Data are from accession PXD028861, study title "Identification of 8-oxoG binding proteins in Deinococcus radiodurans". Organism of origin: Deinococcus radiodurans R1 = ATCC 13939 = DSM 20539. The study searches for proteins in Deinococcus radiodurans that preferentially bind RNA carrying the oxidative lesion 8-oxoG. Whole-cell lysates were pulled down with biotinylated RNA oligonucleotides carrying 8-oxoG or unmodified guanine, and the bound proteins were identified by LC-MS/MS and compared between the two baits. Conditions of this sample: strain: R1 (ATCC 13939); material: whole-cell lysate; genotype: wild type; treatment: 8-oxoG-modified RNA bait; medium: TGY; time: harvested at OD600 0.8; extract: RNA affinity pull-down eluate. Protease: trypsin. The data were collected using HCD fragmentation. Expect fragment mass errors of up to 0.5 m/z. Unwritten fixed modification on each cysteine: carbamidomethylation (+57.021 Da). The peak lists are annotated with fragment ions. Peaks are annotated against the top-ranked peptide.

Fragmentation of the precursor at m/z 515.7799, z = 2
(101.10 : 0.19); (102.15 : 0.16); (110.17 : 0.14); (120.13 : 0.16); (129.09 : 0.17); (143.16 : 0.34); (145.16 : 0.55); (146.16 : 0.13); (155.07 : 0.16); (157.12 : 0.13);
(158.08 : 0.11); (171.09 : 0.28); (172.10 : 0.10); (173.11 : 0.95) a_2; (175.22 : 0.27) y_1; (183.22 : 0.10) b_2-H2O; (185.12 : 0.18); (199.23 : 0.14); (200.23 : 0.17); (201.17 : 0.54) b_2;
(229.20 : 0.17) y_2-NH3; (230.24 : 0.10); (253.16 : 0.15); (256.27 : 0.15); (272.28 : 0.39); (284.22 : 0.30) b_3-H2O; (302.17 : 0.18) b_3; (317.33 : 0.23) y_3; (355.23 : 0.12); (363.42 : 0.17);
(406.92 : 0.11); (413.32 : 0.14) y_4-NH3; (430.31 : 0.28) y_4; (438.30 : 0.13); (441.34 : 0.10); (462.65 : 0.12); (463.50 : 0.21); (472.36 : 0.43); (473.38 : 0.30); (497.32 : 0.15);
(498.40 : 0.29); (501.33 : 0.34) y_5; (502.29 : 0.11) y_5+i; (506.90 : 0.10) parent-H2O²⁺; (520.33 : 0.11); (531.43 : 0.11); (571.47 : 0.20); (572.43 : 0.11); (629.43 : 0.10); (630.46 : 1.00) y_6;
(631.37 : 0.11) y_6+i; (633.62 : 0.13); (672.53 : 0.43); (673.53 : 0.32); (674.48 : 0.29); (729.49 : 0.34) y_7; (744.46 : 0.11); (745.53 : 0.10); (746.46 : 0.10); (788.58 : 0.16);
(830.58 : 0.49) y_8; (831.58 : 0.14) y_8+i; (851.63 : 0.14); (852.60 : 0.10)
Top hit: AETVEALAAR
Conf.: 99%
Molecular formula: C43H75N13O16; Theoretical neutral mass: 1029.5455 Da; Precursor error: -0.2 ppm; Intensity explained: 40%; Backbone bonds with an ion: 7 of 9; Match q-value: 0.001; Species: Deinococcus radiodurans; Residues the ladder does not order: A1-E2